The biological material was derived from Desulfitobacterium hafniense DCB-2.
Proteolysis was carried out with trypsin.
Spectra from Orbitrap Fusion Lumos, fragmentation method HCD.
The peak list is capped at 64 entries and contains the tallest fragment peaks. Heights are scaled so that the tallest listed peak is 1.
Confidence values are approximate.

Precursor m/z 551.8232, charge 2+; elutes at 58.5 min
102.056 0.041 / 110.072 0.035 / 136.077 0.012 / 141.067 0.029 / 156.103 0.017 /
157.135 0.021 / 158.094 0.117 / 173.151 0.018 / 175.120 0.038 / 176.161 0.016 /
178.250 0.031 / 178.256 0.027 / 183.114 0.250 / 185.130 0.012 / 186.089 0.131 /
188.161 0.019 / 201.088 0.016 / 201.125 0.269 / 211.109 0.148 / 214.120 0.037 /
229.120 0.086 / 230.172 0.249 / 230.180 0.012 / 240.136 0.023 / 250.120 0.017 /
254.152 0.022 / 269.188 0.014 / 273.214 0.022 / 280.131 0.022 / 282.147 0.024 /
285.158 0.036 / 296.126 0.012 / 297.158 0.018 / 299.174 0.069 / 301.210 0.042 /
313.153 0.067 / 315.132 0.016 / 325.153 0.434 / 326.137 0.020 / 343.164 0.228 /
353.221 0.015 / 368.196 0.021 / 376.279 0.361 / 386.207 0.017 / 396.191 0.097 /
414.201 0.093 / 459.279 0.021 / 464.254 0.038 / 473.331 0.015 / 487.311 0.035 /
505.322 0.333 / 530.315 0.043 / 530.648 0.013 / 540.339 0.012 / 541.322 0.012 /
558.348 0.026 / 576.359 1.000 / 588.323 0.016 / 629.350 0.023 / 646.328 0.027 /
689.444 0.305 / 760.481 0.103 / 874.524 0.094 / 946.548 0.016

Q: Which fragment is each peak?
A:
102.06 → a1
157.14 → internal-AI-CO
158.09 → internal-NA-CO
185.13 → internal-AI
186.09 → internal-NA
201.09 → internal-AE
201.13 → a2
211.11 → b2-H2O
214.12 → internal-VN
229.12 → b2
230.17 → intact tag
285.16 → internal-VNA
299.17 → internal-NAI
325.15 → b3-H2O
326.14 → b3-NH3
343.16 → b3
376.28 → y1
386.21 → a4
396.19 → b4-H2O
414.20 → b4
487.31 → y2-H2O
505.32 → y2
558.35 → y3-H2O
576.36 → y3
689.44 → y4
760.48 → y5
874.52 → y6

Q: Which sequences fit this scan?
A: EVNAIAEK[TMT6plex] (confidence 0.99)